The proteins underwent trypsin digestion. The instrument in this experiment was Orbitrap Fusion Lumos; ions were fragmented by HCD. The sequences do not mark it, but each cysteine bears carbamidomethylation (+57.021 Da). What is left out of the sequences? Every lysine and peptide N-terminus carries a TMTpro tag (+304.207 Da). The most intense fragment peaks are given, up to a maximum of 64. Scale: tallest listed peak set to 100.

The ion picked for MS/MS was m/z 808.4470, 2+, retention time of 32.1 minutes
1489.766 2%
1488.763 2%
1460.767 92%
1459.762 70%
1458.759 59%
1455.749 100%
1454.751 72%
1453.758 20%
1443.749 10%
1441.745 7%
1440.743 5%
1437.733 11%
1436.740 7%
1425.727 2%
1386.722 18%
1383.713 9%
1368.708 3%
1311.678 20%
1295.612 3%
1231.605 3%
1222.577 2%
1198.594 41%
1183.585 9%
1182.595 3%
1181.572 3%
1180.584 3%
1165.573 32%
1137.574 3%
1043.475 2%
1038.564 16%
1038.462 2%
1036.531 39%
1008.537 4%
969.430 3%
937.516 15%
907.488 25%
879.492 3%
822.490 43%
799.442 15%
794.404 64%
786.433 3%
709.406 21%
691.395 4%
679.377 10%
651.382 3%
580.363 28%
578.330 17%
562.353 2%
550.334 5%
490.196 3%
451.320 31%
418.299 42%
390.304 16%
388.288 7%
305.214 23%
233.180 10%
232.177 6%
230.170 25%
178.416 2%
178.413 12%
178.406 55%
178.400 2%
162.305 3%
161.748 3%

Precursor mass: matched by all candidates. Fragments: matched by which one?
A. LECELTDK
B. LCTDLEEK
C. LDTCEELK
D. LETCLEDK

B.

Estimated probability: 0.99
Assignments: 794.404 = b_4, 822.490 = y_4, 418.299 = b_1, 1198.594 = y_7, 1036.531 = b_6, 1165.573 = b_7, 451.320 = y_1, 580.363 = y_2, 907.488 = b_5, 305.214 = tag ion, 709.406 = y_3, 578.330 = b_2, 1038.564 = y_6, 390.304 = a_1, 799.442 = precursor-18(2+), 937.516 = y_5, 679.377 = b_3, 550.334 = a_2, 1008.537 = a_6, 691.395 = y_3-18, 1137.574 = a_7, 1181.572 = y_7-17, 1180.584 = y_7-18, 651.382 = a_3, 879.492 = a_5, 490.196 = int(CTDL), 562.353 = y_2-18